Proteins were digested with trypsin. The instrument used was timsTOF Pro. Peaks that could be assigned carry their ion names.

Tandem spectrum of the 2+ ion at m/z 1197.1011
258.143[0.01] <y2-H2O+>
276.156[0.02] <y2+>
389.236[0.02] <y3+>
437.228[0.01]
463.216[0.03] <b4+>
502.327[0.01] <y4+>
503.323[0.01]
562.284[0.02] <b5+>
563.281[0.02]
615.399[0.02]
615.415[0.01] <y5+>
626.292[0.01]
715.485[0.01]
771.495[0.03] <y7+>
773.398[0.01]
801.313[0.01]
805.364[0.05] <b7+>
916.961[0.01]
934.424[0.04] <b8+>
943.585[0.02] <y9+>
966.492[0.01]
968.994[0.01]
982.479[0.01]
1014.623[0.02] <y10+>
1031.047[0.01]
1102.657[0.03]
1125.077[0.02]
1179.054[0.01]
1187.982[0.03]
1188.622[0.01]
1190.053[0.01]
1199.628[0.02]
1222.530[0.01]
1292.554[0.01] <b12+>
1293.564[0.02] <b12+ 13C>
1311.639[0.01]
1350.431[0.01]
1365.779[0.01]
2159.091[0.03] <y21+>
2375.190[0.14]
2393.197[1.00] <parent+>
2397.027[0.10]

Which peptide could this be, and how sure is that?
#1 SFVEVNEEGTEASAATGVIIIEK - near certain

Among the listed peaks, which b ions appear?
b4, b5, b7, b8 and b12.

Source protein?
Leukocyte elastase inhibitor (LOC113059454, A0A6P6LGQ5, Carassius auratus), residues 357 to 379.